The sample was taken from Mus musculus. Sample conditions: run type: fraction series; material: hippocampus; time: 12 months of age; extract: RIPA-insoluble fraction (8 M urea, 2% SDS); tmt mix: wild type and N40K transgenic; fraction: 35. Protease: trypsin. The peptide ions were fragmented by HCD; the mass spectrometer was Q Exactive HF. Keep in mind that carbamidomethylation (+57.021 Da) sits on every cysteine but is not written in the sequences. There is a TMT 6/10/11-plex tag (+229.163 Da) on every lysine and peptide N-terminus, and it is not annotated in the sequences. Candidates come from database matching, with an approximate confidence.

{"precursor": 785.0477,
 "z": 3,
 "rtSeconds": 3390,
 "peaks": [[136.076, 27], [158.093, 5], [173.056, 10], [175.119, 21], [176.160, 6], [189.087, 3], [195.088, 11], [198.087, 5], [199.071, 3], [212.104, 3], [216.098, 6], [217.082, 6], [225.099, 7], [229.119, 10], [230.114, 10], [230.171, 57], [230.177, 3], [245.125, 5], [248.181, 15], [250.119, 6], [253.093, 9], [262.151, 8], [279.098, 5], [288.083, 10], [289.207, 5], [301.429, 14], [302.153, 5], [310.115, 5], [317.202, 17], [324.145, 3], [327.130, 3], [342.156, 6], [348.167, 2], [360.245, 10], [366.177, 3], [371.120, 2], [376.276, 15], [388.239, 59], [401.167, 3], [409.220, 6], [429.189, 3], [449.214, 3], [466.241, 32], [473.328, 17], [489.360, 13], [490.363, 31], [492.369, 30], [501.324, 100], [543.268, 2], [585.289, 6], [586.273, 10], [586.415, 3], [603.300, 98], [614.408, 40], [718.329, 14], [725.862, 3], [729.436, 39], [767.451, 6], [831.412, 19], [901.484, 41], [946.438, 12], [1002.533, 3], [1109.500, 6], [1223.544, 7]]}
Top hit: SALLDGDTQNYDLDHGFSR
Confidence: almost certain
Mods: only the fixed ones | Elemental formula: C98[13C]4H154N27[15N]O36 | Intensity explained: 83% | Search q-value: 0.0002 | Protein's organism: Mus musculus
Annotation: 501.32 b3, 603.30 y5, 388.24 b2, 230.17 cleaved tag, 901.48 b7, 614.41 b4, 729.44 b5, 466.24 y4, 136.08 imm Y, 175.12 y1, 831.41 y7, 317.20 b1, 473.33 a3, 718.33 y6, 946.44 y8, 195.09 internal HG, 230.11 internal TQ, 360.25 a2, 288.08 internal DGD, 586.27 y5-NH3, 173.06 internal DG, 229.12 internal LD, 253.09 internal DH, 262.15 y2, 225.10 internal DH-CO, 1223.54 y10, 342.16 internal HGF, 409.22 y3, 217.08 internal DT, 585.29 y5-H2O, 1109.50 y9, 279.10 internal YD, 245.13 y2-NH3, 302.15 y5++, 158.09 y1-NH3, 310.12 internal DHG, 289.21 a1, 366.18 internal LDH, 199.07 internal DT-H2O, 449.21 y4-NH3, 586.42 a4, 212.10 internal TQ-H2O, 1002.53 b8, 189.09 internal DT-CO, 429.19 internal HGFS, 401.17 internal LDGD